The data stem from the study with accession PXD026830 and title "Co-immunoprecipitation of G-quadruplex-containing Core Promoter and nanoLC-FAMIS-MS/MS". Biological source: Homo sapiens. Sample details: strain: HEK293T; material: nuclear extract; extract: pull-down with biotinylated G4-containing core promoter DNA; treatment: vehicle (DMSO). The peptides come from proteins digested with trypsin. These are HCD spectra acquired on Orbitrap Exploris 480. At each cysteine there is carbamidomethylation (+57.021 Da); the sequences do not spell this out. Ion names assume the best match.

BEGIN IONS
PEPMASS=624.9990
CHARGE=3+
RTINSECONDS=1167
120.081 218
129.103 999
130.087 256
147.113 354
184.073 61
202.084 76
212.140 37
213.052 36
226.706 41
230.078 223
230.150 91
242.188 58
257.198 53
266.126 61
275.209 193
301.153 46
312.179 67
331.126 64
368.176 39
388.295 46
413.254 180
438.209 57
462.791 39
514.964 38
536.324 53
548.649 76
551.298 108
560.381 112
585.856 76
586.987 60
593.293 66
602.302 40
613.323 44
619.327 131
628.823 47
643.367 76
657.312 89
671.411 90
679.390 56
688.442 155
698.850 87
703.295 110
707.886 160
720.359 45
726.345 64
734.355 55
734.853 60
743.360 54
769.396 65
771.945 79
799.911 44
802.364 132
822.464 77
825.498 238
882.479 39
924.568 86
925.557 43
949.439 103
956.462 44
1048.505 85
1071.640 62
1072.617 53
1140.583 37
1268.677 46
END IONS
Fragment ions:
129.103	y1-18
147.113	y1
130.087	y1-17
825.498	y7
230.078	b2
120.081	Imm-F
275.209	y2
413.254	y7^2+
707.886	y12^2+
688.442	y6
802.364	b7
619.327	precursor-17^3+
560.381	y5
703.295	b6
949.439	b8
230.150	internal TK
671.411	y6-17
657.312	b11^2+
924.568	y8
1048.505	b9
771.945	y13^2+
822.464	y14^2+
643.367	y11^2+
548.649	y14^3+
585.856	y10^2+
202.084	a2
593.293	b10^2+
331.126	b3
1071.640	y9
266.126	internal HQ
586.987	y15^3+
734.853	b13-17^2+
242.188	internal IK
438.209	internal HQTA
734.355	b13-18^2+
743.360	b13^2+
536.324	y9^2+
257.198	y2-18
301.153	internal QTA
388.295	y3
799.911	b14^2+
462.791	y8^2+
514.964	y13^3+
212.140	internal TK-18
213.052	b2-17
Candidate peptides:
1. NDTKEDVFVHQTAIKK: 0.99
Molecular formula: C82H133N23O27
Observed mass: 1871.975 Da
Order not shown by the fragments: T12-A13